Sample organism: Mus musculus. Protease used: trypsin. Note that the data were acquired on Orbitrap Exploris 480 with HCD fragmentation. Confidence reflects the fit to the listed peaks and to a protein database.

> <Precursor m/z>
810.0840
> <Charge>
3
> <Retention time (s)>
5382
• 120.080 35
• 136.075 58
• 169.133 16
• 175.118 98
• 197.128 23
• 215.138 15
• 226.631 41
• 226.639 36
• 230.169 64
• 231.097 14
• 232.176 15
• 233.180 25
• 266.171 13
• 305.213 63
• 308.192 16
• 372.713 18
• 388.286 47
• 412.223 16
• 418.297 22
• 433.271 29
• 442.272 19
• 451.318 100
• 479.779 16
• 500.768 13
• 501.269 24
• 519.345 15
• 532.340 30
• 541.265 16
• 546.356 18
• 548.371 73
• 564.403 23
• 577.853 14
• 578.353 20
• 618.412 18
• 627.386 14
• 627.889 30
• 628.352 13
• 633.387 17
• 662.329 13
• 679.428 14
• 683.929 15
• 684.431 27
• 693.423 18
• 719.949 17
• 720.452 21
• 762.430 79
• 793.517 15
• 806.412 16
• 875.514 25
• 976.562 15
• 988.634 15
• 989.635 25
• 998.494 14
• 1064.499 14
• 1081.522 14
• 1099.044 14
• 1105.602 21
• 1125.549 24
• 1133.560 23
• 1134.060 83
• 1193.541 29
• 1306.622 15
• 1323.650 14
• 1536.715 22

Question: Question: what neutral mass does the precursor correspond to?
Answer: A neutral mass of 2427.230 Da follows from (m/z − 1.00728) × 3.

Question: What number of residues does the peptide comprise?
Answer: Residues: 17.

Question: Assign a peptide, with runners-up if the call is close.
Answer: [+304.2071]-QVTEITEIEEEYEISRR, confident

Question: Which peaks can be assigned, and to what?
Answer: 175.118 y1, 266.171 y4^2+, 412.223 y6^2+, 1081.522 y8, 541.265 y8^2+, 1323.650 y10, 662.329 y10^2+, 998.494 y16^2+, 433.271 b1, 532.340 b2, 633.387 b3, 762.430 b4, 875.514 b5, 976.562 b6, 1105.602 b7, 806.412 y6-NH3, 1064.499 y8-NH3, 1193.541 y9-NH3, 1306.622 y10-NH3, 1536.715 y12-NH3, 136.075 imm(Y), 305.213 cleaved tag

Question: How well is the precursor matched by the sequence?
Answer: Against the calculated m/z of 810.0891, the error is -6.3 ppm.